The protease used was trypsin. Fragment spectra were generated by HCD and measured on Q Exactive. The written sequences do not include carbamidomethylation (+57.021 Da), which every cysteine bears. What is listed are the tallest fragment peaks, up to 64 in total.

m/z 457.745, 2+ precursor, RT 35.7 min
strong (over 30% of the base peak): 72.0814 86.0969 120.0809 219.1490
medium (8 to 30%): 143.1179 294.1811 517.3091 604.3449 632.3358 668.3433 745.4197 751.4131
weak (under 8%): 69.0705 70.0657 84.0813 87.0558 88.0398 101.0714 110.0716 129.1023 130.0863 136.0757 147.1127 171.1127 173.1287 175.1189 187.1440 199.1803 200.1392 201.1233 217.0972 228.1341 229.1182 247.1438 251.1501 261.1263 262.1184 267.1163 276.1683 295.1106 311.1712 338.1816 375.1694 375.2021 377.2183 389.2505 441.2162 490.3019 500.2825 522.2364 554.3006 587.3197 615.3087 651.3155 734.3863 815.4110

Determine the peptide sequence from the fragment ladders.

The neutral mass calculated from the precursor m/z 457.745 and charge 2+ is 913.475 Da.

y ladder, starting at 19.018 for water plus a proton, read from the C-terminus:
y1 147.1127: +128.0949 = K
y2 294.1811: +147.0684 = F
y3 441.2162: +147.0351 = M(+15.99)
y4 554.3006: +113.0844 = L/I
y5 668.3433: +114.0427 = N
y6 815.4110: +147.0677 = F
Gap between the last y ion and the whole peptide (MH+): 99.07 = V

VFNLM[Oxidation]FK matches; calculated mass 913.473 Da. Note that the steps do not separate L from I.

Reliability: 0.99
Identified fragments: 72.0814 -> immonium V, 84.0813 -> immonium K-NH3, 86.0969 -> immonium L/I, 87.0558 -> immonium N, 120.0809 -> immonium F, 129.1023 -> y1-H2O, 130.0863 -> y1-NH3, 147.1127 -> y1, 200.1392 -> internal NL-CO, 219.1490 -> a2, 228.1341 -> internal NL, 247.1438 -> b2, 261.1263 -> internal LM[Oxidation], 262.1184 -> internal FN, 267.1163 -> internal M[Oxidation]F-CO, 276.1683 -> y2-H2O, 294.1811 -> y2, 295.1106 -> internal M[Oxidation]F, 375.1694 -> internal NLM[Oxidation], 375.2021 -> internal FNL, 377.2183 -> y3-CH4SO, 441.2162 -> y3, 490.3019 -> y4-CH4SO, 522.2364 -> internal FNLM[Oxidation], 554.3006 -> y4, 604.3449 -> y5-CH4SO, 651.3155 -> y5-NH3, 668.3433 -> y5, 751.4131 -> y6-CH4SO, 815.4110 -> y6